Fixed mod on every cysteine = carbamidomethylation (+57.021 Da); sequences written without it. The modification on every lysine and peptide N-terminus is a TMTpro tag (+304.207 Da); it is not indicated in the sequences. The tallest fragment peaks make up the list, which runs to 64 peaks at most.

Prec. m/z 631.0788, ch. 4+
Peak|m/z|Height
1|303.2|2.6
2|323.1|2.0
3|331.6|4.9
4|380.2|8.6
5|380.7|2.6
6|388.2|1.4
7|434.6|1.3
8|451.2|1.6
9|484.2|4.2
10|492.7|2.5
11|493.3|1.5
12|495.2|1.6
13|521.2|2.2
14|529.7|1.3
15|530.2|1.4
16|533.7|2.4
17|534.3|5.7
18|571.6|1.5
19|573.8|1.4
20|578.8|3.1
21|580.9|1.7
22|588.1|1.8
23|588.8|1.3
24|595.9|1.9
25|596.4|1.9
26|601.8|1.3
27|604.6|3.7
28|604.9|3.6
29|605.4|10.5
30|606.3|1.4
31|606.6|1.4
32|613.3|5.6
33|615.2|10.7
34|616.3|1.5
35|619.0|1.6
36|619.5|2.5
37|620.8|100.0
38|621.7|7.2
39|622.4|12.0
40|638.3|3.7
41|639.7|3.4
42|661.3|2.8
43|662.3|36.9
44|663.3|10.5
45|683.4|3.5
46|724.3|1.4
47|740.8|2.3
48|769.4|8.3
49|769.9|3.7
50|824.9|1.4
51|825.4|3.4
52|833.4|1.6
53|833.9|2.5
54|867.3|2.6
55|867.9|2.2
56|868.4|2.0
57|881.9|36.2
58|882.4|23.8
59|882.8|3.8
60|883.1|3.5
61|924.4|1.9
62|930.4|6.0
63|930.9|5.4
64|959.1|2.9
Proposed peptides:
1. TQAGPPQGDIPARPTDPEVDR (99%)
Mods: only the fixed ones | Elemental formula: C101[13C]7H174N30[15N]2O37 | Theoretical neutral mass: 2520.2893 Da | Mass error: -1.3 ppm | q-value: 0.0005 | Protein: Dihydrofolate synthase/folylpolyglutamate synthase (KY5_2728c, A0A291Q898) | Location: 59-79 | Taxon: Streptomyces formicae
What each peak is: 620.8 y17+++; 662.3 b4; 881.9 y16++; 615.2 y5; 663.3 b4 isotope; 605.4 b3; 769.4 y14++; 930.4 y17++; 534.3 b2; 683.4 y12++; 959.1 y18++; 740.8 y13++; 616.3 y5 isotope; 606.3 b3 isotope

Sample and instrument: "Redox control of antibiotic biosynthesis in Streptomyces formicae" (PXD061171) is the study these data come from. Sample source (organism): Streptomyces formicae. Experimental condition: material: whole-cell biomass; medium: SFM agar; time: 5 days growth. The proteins were cleaved with trypsin. Spectra were acquired by CID fragmentation; the instrument was Orbitrap Eclipse. Expect fragment mass errors of up to 0.5 m/z.